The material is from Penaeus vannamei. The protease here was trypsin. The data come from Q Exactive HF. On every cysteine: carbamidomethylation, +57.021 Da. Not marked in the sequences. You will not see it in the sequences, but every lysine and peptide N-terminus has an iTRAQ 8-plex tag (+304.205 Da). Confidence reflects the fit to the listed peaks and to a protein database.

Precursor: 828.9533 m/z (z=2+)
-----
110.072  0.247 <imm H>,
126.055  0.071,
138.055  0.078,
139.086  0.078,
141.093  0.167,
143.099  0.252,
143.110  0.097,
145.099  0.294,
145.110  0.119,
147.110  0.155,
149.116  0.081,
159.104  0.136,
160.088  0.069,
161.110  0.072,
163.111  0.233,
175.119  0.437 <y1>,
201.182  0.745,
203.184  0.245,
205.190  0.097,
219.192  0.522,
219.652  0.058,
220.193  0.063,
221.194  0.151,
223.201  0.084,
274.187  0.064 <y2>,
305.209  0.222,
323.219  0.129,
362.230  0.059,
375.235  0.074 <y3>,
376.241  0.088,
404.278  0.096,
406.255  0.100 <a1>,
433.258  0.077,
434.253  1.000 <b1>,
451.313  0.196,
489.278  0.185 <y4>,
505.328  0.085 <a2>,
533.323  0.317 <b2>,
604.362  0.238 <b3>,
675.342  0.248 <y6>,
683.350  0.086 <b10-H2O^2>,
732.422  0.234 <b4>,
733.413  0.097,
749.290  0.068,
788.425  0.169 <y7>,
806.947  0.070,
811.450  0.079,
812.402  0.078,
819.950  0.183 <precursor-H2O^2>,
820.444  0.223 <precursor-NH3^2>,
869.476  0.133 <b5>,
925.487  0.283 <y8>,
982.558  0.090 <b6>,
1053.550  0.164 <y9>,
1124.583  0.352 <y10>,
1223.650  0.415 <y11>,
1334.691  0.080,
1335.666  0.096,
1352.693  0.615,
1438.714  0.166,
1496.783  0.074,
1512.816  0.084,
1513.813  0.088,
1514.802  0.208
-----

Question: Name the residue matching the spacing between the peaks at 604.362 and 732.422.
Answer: The difference is 128.060, which corresponds to glutamine (Q), residue mass 128.059.

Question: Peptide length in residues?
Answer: Number of residues: 12.

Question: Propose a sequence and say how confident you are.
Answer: EVAQHLGENTVR
Chance of being right: 99%
Competing matches: n/a